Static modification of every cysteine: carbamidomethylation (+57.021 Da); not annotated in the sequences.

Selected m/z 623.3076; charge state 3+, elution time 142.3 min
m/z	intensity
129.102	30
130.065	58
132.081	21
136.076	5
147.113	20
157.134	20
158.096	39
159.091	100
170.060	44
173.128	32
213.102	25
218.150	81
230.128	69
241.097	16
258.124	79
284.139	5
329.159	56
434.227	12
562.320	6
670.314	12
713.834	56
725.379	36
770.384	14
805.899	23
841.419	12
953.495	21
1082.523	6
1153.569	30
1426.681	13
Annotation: W immonium (159.09), y2 (218.15), b2 (258.12), a2 (230.13), b3 (329.16), y13^2 (713.83), y6 (725.38), y1-H2O (129.10), y10 (1153.57), y15^2 (805.90), y8 (953.50), y1 (147.11), y14^2 (770.38), y13 (1426.68), y4 (434.23), y12^2 (670.31), y16^2 (841.42), y9 (1082.52), y5 (562.32), Y immonium (136.08)
Peptide: WAALSGEAEDIYKTDAK
P(correct): 0.99
Mods: none; Formula: C83H126N20O29; Matched intensity: 72%; Bond coverage: 13 of 16; Stretches of unproven order: G6-E7, D10-I11, T14-D15

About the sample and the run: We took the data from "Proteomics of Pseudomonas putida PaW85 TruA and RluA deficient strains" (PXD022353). Source organism: Pseudomonas putida KT2440. Sample details: strain: PaW85 (KT2440 isogenic); material: whole cells; genotype: truA deletion; medium: M9 glucose + casamino acids; time: mid-log phase. Protease for the digest: trypsin. Run on LTQ Orbitrap XL.